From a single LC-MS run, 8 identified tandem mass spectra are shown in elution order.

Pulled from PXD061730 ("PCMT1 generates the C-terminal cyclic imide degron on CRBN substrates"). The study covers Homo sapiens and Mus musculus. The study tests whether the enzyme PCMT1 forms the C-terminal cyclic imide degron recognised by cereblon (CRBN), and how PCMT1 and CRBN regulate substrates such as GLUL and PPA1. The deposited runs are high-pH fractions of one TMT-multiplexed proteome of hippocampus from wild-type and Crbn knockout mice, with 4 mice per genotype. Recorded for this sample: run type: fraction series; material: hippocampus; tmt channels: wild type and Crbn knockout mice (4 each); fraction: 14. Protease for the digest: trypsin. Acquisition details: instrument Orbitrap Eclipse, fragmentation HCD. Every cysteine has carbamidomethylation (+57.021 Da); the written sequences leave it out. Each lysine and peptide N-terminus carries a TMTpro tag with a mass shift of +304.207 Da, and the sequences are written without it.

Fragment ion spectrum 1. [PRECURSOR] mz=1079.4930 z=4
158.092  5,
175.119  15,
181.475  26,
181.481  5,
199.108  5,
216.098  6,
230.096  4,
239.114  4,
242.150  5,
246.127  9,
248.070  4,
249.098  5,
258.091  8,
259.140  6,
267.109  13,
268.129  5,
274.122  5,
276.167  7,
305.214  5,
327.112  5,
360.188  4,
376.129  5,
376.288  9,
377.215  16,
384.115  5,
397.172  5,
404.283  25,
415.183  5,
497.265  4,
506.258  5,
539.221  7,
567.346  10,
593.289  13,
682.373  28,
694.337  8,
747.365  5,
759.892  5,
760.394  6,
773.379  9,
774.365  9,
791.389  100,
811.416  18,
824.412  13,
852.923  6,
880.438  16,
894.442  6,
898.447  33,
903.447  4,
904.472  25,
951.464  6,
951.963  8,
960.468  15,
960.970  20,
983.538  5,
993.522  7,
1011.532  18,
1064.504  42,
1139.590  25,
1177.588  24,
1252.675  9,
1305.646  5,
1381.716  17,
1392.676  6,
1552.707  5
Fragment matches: 158.092 is y1-NH3+; 175.119 is y1+; 199.108 is int. PT; 216.098 is int. TN; 230.096 is int. PC-CO; 239.114 is int. EH-CO; 242.150 is int. IQ; 246.127 is int. LC-CO; 248.070 is int. CS; 249.098 is int. EH-H2O; 258.091 is int. PC; 259.140 is y2-NH3+; 267.109 is int. EH; 274.122 is int. LC; 276.167 is y2+; 305.214 is cleaved tag; 360.188 is y3-NH3+; 376.129 is int. CSQ; 376.288 is a1+; 377.215 is y3+; 404.283 is b1+; 415.183 is int. PTSE; 506.258 is y4+; 567.346 is b2+; 593.289 is y5+; 682.373 is b3+; 694.337 is y6+; 759.892 is b10++; 760.394 is b10++ M+1; 773.379 is y7-H2O+; 774.365 is y7-NH3+; 791.389 is y7+; 811.416 is b4+; 824.412 is b11++; 852.923 is b12++; 880.438 is b5-H2O+; 894.442 is b13-H2O++; 898.447 is b5+; 903.447 is b13++; 904.472 is y8+; 951.464 is b14-H2O++; 951.963 is b14-NH3++; 960.468 is b14++; 960.970 is b14++ M+1; 983.538 is a6+; 993.522 is b6-H2O+; 1011.532 is b6+; 1064.504 is y9+; 1139.590 is b7+; 1177.588 is y10+; 1252.675 is b8+; 1305.646 is y11+; 1381.716 is b9+; 1392.676 is y12+; 1552.707 is y13+
Rank 1: VYDESIQLEHEGTNPCSVNNGDCSQLCLPTSETTR, very high
PTMs: only the fixed ones | Explained intensity: 91% | Bond coverage: 27 of 34 | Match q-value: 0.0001

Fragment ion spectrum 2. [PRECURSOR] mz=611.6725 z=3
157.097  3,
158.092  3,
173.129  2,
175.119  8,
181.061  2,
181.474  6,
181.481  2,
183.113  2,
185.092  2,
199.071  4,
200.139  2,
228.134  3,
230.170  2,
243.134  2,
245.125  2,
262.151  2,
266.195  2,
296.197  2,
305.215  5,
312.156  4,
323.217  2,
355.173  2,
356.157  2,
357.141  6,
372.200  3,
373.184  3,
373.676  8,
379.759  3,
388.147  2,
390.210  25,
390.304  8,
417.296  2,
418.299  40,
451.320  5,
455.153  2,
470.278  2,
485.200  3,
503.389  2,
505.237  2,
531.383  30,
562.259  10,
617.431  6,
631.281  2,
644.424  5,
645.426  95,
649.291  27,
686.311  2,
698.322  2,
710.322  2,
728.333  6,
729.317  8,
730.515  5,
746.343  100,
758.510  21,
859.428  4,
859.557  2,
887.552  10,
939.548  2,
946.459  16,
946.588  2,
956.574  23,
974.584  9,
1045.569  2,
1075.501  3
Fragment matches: 157.097 is int. PS-CO; 158.092 is y1-NH3+; 175.119 is y1+; 185.092 is int. PS; 200.139 is int. LN-CO; 228.134 is int. LN; 243.134 is int. LE; 245.125 is y2-NH3+; 262.151 is y2+; 305.215 is cleaved tag; 357.141 is int. PSGD; 372.200 is y3-H2O+; 373.184 is y3-NH3+; 373.676 is y7++; 388.147 is int. SGDQ; 390.210 is y3+; 390.304 is a1+; 418.299 is b1+; 485.200 is int. PSGDQ; 503.389 is a2+; 505.237 is y4+; 531.383 is b2+; 562.259 is y5+; 617.431 is a3+; 631.281 is y6-H2O+; 645.426 is b3+; 649.291 is y6+; 728.333 is y7-H2O+; 729.317 is y7-NH3+; 730.515 is a4+; 746.343 is y7+; 758.510 is b4+; 859.428 is y8+; 859.557 is a5+; 887.552 is b5+; 946.459 is y9+; 946.588 is a6+; 956.574 is b6-H2O+; 974.584 is b6+; 1075.501 is y10+
Rank 1: LLNLESLPSGDQSR, very high
PTMs: only the fixed ones | Explained intensity: 89% | Bond coverage: 13 of 13 | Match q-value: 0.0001

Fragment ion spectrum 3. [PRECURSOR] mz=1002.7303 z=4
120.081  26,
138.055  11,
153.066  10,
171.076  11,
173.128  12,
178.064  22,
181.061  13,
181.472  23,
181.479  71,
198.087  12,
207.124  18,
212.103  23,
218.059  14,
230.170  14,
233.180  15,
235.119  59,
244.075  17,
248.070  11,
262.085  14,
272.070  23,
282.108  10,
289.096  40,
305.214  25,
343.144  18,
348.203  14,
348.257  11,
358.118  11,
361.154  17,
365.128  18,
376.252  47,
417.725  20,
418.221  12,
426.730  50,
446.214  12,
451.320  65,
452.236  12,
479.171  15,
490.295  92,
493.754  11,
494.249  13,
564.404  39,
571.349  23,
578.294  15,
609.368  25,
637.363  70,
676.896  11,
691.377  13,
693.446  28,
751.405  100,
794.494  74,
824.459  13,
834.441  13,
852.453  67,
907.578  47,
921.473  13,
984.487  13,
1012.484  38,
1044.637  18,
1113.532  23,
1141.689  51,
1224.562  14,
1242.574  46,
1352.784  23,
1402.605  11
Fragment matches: 120.081 is imm(F); 207.124 is int. PH-CO; 212.103 is int. NP; 218.059 is int. CG; 235.119 is int. PH; 244.075 is int. TC-H2O; 248.070 is int. CS; 262.085 is int. TC; 289.096 is int. CQ; 305.214 is cleaved tag; 343.144 is int. TVC-H2O; 348.203 is int. PHL; 348.257 is a1+; 361.154 is int. TVC; 365.128 is int. CGF; 376.252 is b1+; 446.214 is int. PNPH; 451.320 is y1+; 479.171 is int. CGFN; 490.295 is b2+; 564.404 is y2+; 571.349 is y7++; 578.294 is int. PHLTE; 609.368 is a3+; 637.363 is b3+; 676.896 is y9++; 691.377 is int. PHLTEI; 693.446 is y3+; 751.405 is b4+; 794.494 is y4+; 824.459 is a5+; 834.441 is b5-H2O+; 852.453 is b5+; 907.578 is y5+; 984.487 is a6+; 1012.484 is b6+; 1044.637 is y6+; 1113.532 is b7+; 1141.689 is y7+; 1224.562 is b8-H2O+; 1242.574 is b8+; 1352.784 is y9+; 1402.605 is b9+
Rank 1: ANFNTCTECQSTVCSLCGFNPNPHLTEIK, very high
PTMs: only the fixed ones | Explained intensity: 77% | Bond coverage: 17 of 28 | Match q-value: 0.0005

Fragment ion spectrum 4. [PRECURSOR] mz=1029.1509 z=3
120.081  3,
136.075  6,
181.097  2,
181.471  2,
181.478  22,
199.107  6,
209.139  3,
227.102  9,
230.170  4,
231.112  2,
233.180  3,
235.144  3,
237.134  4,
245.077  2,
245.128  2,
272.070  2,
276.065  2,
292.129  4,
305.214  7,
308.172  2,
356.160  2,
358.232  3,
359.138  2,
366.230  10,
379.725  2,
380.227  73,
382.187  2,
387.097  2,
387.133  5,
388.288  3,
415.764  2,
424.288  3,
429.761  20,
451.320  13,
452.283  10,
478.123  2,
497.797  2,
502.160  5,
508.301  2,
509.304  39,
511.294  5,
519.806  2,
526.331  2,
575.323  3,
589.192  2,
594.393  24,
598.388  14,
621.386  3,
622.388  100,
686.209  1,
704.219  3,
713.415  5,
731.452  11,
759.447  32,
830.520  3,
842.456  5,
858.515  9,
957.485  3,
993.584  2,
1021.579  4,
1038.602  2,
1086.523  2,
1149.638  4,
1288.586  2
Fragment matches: 120.081 is imm(F); 136.075 is imm(Y); 199.107 is int. PE-CO; 209.139 is int. HV-CO; 227.102 is int. PE; 237.134 is int. HV; 245.077 is int. DE; 245.128 is int. FP; 276.065 is int. CD; 292.129 is int. YQ; 305.214 is cleaved tag; 308.172 is int. GIH; 380.227 is b4++; 387.133 is int. PEC; 424.288 is a1+; 429.761 is b5++; 451.320 is y1+; 452.283 is b1+; 478.123 is int. CDSD; 502.160 is int. PECD; 509.304 is b2+; 511.294 is b6++; 575.323 is b7++; 589.192 is int. PECDS; 594.393 is a3+; 598.388 is y2+; 622.388 is b3+; 704.219 is int. PECDSD; 713.415 is y3+; 731.452 is a4+; 759.447 is b4+; 830.520 is a5+; 842.456 is y4+; 858.515 is b5+; 957.485 is y5+; 993.584 is a6+; 1021.579 is b6+; 1086.523 is y6+; 1149.638 is b7+; 1288.586 is y8+
Rank 1: FGIHVYQFPECDSDEDEDFK, very high
PTMs: only the fixed ones | Explained intensity: 85% | Bond coverage: 14 of 19 | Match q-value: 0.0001

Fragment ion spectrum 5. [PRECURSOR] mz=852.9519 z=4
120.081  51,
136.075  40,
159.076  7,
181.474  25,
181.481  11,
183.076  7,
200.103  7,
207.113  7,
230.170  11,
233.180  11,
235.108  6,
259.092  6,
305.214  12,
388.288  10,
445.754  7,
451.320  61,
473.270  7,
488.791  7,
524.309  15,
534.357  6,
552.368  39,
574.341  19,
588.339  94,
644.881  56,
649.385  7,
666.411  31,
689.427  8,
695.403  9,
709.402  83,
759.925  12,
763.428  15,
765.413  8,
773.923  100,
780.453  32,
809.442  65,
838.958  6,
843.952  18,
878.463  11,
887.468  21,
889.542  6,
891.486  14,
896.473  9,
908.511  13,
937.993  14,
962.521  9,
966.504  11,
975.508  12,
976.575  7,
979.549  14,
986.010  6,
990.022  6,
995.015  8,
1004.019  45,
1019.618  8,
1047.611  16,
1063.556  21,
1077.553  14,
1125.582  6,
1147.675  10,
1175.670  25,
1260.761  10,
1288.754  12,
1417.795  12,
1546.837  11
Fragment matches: 120.081 is imm(F); 136.075 is imm(Y); 159.076 is int. SA; 200.103 is int. AQ; 207.113 is int. YA-CO; 235.108 is int. YA; 259.092 is int. EE; 305.214 is cleaved tag; 445.754 is y5-H2O++; 451.320 is y1+; 488.791 is b6++; 524.309 is b7++; 534.357 is y2-H2O+; 552.368 is y2+; 588.339 is b8++; 644.881 is b9++; 649.385 is y3-NH3+; 666.411 is y3+; 689.427 is b3+; 709.402 is b10++; 763.428 is y4-NH3+; 765.413 is b11-NH3++; 773.923 is b11++; 780.453 is y4+; 809.442 is b12++; 843.952 is b13-H2O++; 887.468 is b14-H2O++; 889.542 is b5+; 891.486 is y5-NH3+; 896.473 is b14++; 908.511 is y5+; 937.993 is b15-H2O++; 962.521 is y6-NH3+; 966.504 is b16-H2O++; 975.508 is b16++; 976.575 is b6+; 979.549 is y6+; 995.015 is b17-H2O++; 1004.019 is b17++; 1019.618 is a7+; 1047.611 is b7+; 1077.553 is b18++; 1125.582 is y7-NH3+; 1147.675 is a8+; 1175.670 is b8+; 1260.761 is a9+; 1288.754 is b9+; 1417.795 is b10+; 1546.837 is b11+
Rank 1: RVESISAQLEEASSTGGFLYAQNNTK, very high
PTMs: only the fixed ones | Explained intensity: 86% | Bond coverage: 19 of 25 | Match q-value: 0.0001

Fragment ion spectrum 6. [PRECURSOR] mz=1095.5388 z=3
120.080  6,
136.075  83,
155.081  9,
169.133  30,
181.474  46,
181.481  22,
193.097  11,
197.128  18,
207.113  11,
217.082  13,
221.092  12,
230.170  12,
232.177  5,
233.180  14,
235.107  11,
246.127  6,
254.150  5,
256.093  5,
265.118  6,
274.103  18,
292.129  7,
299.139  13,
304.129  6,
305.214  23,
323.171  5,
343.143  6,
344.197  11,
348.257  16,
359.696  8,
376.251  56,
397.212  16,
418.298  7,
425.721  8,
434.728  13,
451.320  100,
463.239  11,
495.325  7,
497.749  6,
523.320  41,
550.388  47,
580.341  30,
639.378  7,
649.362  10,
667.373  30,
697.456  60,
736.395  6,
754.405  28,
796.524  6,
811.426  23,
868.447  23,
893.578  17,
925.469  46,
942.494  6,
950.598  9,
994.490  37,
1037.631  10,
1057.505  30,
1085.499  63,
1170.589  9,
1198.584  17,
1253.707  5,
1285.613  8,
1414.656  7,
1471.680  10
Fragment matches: 120.080 is imm(F); 136.075 is imm(Y); 155.081 is int. GP; 169.133 is int. PV-CO; 193.097 is int. GY-CO; 197.128 is int. PV; 207.113 is int. YA-CO; 217.082 is int. SE; 221.092 is int. GY; 235.107 is int. YA; 254.150 is int. GPV; 256.093 is int. SEG-H2O; 265.118 is int. YT; 274.103 is int. SEG; 292.129 is int. FGS; 305.214 is cleaved tag; 344.197 is int. PVF; 348.257 is a1+; 376.251 is b1+; 451.320 is y1+; 495.325 is a2+; 523.320 is b2+; 550.388 is y2+; 580.341 is b3+; 639.378 is a4+; 649.362 is b4-H2O+; 667.373 is b4+; 697.456 is y3+; 736.395 is b5-H2O+; 754.405 is b5+; 796.524 is y4+; 811.426 is b6+; 868.447 is b7+; 893.578 is y5+; 925.469 is b8+; 950.598 is y6+; 1037.631 is y7+; 1057.505 is a9+; 1085.499 is b9+; 1170.589 is a10+; 1198.584 is b10+; 1253.707 is y9+; 1285.613 is b11+; 1414.656 is b12+; 1471.680 is b13+
Rank 1: AFGSSGGGCISEGYAYYTDSGPVFVK, very high
PTMs: only the fixed ones | Explained intensity: 80% | Bond coverage: 21 of 25 | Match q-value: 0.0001

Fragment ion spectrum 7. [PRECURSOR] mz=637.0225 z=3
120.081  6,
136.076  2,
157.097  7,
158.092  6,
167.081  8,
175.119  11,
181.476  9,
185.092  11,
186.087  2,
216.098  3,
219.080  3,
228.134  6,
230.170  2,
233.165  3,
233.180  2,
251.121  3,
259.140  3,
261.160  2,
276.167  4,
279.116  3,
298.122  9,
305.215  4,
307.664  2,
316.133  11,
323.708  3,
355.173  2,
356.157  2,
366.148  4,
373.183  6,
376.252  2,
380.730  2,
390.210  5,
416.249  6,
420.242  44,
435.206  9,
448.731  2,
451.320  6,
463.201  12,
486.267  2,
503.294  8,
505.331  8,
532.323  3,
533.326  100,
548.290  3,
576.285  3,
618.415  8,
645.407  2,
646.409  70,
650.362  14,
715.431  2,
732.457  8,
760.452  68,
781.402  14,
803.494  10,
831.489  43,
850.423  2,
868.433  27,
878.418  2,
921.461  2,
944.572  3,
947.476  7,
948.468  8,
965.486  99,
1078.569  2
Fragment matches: 120.081 is imm(F); 157.097 is int. PS-CO; 158.092 is y1-NH3+; 167.081 is int. PS-H2O; 175.119 is y1+; 185.092 is int. PS; 186.087 is int. NA; 216.098 is int. NT; 219.080 is int. SM; 228.134 is int. LN; 233.165 is int. FI-CO; 251.121 is int. MF-CO; 259.140 is y2-NH3+; 261.160 is int. FI; 276.167 is y2+; 279.116 is int. MF; 298.122 is int. PSM-H2O; 305.215 is cleaved tag; 316.133 is int. PSM; 366.148 is int. SMF; 373.183 is y3-NH3+; 390.210 is y3+; 420.242 is b1+; 463.201 is int. PSMF; 486.267 is y4-NH3+; 503.294 is y4+; 505.331 is a2+; 533.326 is b2+; 576.285 is int. PSMFI; 618.415 is a3+; 646.409 is b3+; 650.362 is y5+; 732.457 is a4+; 760.452 is b4+; 781.402 is y6+; 803.494 is a5+; 831.489 is b5+; 850.423 is y7-H2O+; 868.433 is y7+; 944.572 is b6+; 947.476 is y8-H2O+; 948.468 is y8-NH3+; 965.486 is y8+; 1078.569 is y9+
Rank 1: DLLNALPSMFINTR, very high
PTMs: only the fixed ones | Explained intensity: 91% | Bond coverage: 13 of 13 | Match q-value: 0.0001

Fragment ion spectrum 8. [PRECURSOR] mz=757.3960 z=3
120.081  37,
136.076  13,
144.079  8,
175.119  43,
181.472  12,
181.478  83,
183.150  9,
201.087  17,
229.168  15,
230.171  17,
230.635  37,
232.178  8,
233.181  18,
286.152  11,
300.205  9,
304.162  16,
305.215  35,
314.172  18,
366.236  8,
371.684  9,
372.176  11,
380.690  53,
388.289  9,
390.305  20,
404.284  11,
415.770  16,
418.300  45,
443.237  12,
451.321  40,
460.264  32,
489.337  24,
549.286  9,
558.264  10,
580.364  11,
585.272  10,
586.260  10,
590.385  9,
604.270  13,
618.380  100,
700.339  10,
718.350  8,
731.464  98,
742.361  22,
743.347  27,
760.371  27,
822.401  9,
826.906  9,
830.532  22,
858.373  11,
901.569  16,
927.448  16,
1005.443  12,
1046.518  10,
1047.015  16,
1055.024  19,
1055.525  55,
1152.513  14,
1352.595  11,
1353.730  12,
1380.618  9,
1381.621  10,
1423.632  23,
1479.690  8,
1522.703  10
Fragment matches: 120.081 is imm(F); 175.119 is y1+; 201.087 is int. AE; 230.635 is y3++; 286.152 is y2-H2O+; 304.162 is y2+; 305.215 is cleaved tag; 314.172 is int. AEL; 371.684 is y6-H2O++; 372.176 is y6-NH3++; 380.690 is y6++; 390.305 is a1+; 418.300 is b1+; 443.237 is y3-NH3+; 460.264 is y3+; 489.337 is b2+; 558.264 is y4-NH3+; 585.272 is y9++; 590.385 is a3+; 618.380 is b3+; 731.464 is b4+; 742.361 is y6-H2O+; 743.347 is y6-NH3+; 760.371 is y6+; 826.906 is y14++; 830.532 is b5+; 858.373 is y7-NH3+; 901.569 is b6+; 1005.443 is y8-NH3+; 1152.513 is y9-NH3+; 1352.595 is y11-NH3+; 1423.632 is y12-NH3+; 1522.703 is y13-NH3+
Rank 1: IAELVAAEFFDQGDRER, very high
PTMs: only the fixed ones | Explained intensity: 63% | Bond coverage: 11 of 16 | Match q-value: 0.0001